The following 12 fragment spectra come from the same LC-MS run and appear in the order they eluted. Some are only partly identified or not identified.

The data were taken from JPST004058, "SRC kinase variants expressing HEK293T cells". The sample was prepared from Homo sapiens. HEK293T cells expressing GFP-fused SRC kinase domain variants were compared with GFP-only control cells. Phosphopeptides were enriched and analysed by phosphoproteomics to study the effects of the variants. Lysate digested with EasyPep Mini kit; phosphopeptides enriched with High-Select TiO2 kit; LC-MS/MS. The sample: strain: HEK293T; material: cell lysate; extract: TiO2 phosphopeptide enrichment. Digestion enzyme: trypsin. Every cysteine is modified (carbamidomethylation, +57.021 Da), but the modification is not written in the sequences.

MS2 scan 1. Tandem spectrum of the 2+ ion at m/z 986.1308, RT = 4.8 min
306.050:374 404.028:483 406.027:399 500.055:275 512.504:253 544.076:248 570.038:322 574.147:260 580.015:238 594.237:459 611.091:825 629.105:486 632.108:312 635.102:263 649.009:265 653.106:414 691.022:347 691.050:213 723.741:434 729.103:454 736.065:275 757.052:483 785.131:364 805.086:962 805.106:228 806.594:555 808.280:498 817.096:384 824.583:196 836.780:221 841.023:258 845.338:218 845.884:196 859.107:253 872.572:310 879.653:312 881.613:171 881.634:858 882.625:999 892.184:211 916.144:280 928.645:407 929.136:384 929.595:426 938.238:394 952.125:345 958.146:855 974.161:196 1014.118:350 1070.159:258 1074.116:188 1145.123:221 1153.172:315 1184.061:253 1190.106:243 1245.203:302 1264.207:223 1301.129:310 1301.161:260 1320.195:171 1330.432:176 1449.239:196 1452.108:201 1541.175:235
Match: AAAHLTVIEKLRIVVPLK
Match probability: 55%
Could also be: another sequence or form (45%)
Fragment matches:
y7 824.58

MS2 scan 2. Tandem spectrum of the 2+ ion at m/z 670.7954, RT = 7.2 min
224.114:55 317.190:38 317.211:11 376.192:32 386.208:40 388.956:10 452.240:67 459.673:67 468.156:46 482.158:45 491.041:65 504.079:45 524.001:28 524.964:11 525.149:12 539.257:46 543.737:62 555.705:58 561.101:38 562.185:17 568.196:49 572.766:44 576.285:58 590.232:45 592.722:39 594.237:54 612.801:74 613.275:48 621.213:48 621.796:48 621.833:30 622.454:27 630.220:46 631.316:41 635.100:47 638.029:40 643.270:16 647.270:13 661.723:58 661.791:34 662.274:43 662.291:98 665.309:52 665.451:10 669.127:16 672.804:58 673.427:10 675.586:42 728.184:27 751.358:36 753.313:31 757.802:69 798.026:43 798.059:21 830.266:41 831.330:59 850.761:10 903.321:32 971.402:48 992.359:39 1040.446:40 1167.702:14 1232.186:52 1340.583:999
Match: no reliable match

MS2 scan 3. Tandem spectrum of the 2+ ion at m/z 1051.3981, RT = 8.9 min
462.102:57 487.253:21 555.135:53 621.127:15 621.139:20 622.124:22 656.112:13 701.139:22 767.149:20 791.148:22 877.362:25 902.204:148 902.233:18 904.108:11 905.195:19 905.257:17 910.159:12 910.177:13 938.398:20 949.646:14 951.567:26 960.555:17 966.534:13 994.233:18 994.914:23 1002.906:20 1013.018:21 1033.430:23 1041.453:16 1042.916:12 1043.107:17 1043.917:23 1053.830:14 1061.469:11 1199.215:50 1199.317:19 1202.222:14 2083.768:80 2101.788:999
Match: no reliable match

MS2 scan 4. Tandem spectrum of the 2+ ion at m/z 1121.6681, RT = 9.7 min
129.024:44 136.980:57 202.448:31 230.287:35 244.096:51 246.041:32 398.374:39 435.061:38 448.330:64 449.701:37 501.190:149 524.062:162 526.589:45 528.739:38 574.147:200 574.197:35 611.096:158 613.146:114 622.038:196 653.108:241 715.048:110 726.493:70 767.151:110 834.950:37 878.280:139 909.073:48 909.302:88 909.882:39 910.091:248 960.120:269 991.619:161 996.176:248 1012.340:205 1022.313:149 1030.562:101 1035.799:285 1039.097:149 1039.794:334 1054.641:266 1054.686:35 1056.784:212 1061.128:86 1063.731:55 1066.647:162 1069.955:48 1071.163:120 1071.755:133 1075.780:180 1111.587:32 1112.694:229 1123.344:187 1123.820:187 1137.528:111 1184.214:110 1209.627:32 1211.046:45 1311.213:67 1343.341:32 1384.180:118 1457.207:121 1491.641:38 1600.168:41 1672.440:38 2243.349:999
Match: unknown

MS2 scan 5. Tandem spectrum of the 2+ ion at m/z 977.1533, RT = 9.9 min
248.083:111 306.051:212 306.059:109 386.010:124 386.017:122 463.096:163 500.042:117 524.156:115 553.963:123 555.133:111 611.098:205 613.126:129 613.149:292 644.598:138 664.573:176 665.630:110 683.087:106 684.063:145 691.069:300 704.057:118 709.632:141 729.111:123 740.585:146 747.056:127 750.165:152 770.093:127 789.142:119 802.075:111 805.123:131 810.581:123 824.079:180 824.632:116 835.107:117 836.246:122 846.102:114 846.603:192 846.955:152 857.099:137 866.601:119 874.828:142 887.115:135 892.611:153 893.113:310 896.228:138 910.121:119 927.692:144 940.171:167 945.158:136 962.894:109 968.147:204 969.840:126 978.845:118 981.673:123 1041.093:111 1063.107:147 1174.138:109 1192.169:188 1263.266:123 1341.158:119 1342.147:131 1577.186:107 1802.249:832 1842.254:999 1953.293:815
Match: unknown

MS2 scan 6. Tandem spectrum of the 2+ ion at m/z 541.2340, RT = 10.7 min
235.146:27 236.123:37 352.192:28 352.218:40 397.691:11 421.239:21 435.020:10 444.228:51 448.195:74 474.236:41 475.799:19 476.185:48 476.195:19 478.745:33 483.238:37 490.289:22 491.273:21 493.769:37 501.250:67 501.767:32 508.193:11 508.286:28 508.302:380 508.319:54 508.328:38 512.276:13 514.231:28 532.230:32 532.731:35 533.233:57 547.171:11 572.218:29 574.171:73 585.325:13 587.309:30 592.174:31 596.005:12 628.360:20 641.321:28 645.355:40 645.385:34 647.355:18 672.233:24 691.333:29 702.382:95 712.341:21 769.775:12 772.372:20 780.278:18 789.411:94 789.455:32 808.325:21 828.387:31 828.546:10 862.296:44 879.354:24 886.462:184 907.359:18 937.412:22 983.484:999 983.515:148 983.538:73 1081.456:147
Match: no reliable match

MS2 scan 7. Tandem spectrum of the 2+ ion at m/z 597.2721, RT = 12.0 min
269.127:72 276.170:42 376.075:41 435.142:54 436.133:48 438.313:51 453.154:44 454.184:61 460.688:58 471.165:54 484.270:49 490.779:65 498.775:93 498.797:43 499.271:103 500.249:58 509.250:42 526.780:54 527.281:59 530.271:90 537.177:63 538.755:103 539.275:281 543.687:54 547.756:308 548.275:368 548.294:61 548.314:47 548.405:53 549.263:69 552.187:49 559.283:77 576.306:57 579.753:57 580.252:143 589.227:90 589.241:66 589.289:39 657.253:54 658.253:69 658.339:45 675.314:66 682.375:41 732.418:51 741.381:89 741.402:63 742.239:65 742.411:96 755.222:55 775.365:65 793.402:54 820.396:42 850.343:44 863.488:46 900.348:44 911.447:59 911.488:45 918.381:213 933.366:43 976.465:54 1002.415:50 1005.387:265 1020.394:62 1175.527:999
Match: unassigned

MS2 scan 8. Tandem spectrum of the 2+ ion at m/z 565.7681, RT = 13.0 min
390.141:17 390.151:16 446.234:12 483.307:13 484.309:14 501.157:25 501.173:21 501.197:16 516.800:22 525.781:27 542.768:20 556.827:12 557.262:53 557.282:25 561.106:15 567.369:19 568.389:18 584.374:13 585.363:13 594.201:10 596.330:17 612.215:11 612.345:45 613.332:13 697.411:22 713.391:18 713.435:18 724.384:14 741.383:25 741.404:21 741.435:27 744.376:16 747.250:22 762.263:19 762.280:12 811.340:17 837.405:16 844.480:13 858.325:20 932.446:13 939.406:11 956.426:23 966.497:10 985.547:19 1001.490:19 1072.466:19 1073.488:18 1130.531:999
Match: no confident match

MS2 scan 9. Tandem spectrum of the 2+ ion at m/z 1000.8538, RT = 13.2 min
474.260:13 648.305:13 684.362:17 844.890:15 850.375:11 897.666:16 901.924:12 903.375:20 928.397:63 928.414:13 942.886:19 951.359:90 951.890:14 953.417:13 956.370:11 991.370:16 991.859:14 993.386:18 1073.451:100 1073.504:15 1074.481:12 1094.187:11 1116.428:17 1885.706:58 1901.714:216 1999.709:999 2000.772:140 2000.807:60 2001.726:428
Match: unassigned

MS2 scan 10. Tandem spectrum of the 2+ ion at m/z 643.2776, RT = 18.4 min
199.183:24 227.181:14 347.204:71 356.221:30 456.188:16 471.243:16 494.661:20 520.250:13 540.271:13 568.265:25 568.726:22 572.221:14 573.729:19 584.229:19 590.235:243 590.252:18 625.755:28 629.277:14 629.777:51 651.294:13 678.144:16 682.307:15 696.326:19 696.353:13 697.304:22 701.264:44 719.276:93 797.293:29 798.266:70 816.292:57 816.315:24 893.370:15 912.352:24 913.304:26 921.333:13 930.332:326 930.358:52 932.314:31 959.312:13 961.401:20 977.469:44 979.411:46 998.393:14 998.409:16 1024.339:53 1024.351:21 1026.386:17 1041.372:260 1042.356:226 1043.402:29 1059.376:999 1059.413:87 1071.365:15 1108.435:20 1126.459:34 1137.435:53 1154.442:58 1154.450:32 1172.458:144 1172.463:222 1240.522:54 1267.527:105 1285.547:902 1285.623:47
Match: unidentified

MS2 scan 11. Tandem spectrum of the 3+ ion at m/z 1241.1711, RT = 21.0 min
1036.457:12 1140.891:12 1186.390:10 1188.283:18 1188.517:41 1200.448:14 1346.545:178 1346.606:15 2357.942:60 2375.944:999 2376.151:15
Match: unassigned

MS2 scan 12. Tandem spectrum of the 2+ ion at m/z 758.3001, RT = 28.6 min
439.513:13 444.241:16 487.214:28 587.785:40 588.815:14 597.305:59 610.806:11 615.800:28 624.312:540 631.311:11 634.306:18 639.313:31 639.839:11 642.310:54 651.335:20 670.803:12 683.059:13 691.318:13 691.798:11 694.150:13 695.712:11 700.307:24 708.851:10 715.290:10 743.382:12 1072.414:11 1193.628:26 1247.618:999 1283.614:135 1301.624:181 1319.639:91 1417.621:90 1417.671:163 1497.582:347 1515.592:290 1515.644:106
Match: no peptide assigned